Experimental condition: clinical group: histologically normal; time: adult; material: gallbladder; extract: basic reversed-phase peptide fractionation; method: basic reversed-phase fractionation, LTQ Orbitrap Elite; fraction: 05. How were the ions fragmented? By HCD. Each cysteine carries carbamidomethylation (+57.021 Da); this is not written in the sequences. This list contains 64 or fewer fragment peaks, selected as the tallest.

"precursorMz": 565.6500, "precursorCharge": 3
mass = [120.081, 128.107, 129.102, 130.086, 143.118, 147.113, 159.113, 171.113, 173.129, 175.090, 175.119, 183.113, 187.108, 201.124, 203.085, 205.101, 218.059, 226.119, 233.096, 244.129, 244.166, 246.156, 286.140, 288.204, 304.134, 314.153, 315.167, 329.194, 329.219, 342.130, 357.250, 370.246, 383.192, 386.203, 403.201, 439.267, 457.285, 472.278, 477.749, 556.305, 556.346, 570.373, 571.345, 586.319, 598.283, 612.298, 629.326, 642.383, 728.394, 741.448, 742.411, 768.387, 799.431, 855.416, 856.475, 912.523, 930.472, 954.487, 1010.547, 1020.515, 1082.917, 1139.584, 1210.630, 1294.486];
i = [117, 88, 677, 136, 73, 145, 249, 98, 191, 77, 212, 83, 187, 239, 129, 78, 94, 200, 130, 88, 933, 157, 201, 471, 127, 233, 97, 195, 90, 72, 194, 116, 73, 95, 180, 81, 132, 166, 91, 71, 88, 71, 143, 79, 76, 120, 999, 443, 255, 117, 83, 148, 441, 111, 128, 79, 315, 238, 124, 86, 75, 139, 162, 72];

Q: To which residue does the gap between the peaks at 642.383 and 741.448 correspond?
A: The two peaks differ by 99.065; this matches valine (V), residue mass 99.068.

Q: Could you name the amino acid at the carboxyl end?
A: Lysine, i.e. K.

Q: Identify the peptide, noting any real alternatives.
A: VSGLKAEGPDVAVDLPK - 0.99

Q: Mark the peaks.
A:
147.113: y1
244.166: y2
357.250: y3
472.278: y4
571.345: y5
642.383: y6
741.448: y7
856.475: y8
1010.547: y10
1210.630: y12
187.108: b2
244.129: b3
556.346: b6
742.411: b8
954.487: b10
477.749: b10^2+
129.102: y1-H2O
130.086: y1-NH3
226.119: b3-H2O
159.113: a2
286.140: internal-DVA
370.246: internal-GLKA
383.192: internal-PDVA
386.203: internal-KAEG